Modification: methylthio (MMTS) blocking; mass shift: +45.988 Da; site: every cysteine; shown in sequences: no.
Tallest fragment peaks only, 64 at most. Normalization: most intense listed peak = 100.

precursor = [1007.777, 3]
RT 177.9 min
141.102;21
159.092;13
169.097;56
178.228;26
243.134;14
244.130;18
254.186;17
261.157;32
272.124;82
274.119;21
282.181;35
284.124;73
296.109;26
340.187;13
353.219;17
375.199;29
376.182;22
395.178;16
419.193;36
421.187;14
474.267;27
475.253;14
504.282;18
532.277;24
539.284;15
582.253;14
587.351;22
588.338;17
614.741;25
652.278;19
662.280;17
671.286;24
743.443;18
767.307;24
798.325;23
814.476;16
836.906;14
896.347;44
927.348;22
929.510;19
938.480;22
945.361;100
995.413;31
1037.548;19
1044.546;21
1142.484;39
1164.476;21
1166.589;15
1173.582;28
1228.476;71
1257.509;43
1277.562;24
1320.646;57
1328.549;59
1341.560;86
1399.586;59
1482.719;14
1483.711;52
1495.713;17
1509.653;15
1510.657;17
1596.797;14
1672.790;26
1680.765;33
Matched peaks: 296.109 (y2), 395.178 (y3), 652.278 (y5), 767.307 (y6), 896.347 (y7), 995.413 (y8), 1142.484 (y9), 1257.509 (y10), 1328.549 (y11), 1399.586 (y12), 1680.765 (y15), 582.253 (b5), 798.325 (b7), 945.361 (b8), 1228.476 (b11), 614.741 (b11++), 1341.560 (b12), 671.286 (b12++), 1509.653 (b14), 927.348 (b8-H2O), 1164.476 (b11-CH4SO), 1277.562 (b12-CH4SO), 662.280 (b12-H2O++), 141.102 (int PA-CO), 169.097 (int PA), 282.181 (int LPA), 284.124 (int PAD), 353.219 (int PAIA), 539.284 (int PAIAAD), 1510.657 (b14 iso1)
Peptide call: SEVEHDTM[Oxidation]PADLPAIAADFVEDQEVCK
P(correct): 99%
Mods: oxidation on M8 | Chemical formula: C127H197N31O48S3 | Matched intensity: 57% | From protein: Albumin (Alb, P07724) | Residues: 315-341 | Peptide ends: one end was not made by the enzyme

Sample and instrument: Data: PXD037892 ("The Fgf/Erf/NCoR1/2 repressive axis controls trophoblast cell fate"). The sample was taken from Mus musculus. Digestion was done with trypsin. Precursors were fragmented using HCD.